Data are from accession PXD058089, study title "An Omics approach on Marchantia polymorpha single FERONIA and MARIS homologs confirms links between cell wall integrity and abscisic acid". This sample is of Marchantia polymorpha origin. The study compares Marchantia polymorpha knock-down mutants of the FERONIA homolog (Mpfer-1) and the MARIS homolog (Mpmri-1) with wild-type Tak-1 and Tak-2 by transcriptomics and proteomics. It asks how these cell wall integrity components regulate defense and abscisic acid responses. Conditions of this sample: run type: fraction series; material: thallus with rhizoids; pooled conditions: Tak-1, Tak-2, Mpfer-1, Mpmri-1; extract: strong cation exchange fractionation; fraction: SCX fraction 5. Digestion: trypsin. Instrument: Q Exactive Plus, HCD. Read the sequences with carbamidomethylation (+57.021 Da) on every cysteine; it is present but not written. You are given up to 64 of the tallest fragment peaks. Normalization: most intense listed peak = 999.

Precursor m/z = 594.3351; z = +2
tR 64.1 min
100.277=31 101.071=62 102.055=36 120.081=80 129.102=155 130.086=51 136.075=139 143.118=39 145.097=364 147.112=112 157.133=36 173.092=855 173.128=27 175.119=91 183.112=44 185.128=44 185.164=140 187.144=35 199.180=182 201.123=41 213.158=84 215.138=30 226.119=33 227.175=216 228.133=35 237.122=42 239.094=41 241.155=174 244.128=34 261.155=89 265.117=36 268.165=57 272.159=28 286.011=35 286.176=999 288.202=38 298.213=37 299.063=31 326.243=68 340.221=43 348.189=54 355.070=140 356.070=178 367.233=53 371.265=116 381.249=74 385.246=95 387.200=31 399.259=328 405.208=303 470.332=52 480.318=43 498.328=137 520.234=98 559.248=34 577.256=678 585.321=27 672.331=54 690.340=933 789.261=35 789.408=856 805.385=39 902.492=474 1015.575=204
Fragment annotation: {"147.112": "y1", "261.155": "y2", "348.189": "y3", "405.208": "y4", "520.234": "y5", "577.256": "y6", "690.340": "y7", "789.408": "y8", "902.492": "y9", "1015.575": "y10", "173.092": "b2", "286.176": "b3", "399.259": "b4", "498.328": "b5", "129.102": "y1-H2O", "130.086": "y1-NH3", "244.128": "y2-NH3", "387.200": "y4-H2O", "559.248": "y6-H2O", "672.331": "y7-H2O", "268.165": "b3-H2O", "381.249": "b4-H2O", "480.318": "b5-H2O", "145.097": "a2", "371.265": "a4", "470.332": "a5", "157.133": "AL-CO internal", "185.128": "AL internal", "185.164": "LV-CO internal", "199.180": "LL-CO internal", "213.158": "LV internal", "227.175": "LL internal", "298.213": "ALL internal", "326.243": "LLV internal"}
Call: TALLVIGDGSNK
Confidence in the match: 99%
PTMs: none | Monoisotopic mass: 1186.6558 Da | Mass error: -0.1 ppm | Explained intensity: 82% | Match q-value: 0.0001 | Measured neutral mass: 1186.656 Da